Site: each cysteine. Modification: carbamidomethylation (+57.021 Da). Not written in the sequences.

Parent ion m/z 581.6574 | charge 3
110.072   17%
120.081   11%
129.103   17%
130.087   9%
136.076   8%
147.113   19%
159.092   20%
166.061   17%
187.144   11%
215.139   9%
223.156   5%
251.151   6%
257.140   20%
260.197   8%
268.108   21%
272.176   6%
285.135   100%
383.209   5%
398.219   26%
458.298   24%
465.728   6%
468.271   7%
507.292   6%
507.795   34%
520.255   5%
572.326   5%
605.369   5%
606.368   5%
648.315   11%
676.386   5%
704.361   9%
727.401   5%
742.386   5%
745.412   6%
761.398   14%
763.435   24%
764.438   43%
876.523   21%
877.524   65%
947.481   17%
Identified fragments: 110.072: immonium H | 120.081: immonium F | 129.103: y1-H2O | 130.087: y1-NH3 | 147.113: y1 | 260.197: y2 | 398.219: y7-NH3++ | 727.401: y13-H2O++ | 742.386: b13++
Assignment: DRFQLGTLSHTLNIK
Confidence: about even, 60%
Probably mixed in: FHISAFPTLK, 2+, precursor 580.83. Ions: 285.135: b2 | 458.298: y4 | 605.369: y5 | 763.435: y7 | 876.523: y8

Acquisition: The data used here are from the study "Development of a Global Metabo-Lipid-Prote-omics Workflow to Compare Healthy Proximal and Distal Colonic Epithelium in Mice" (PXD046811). The sample material stems from Mus musculus. Protease: trypsin. Setup: Q Exactive HF-X, HCD.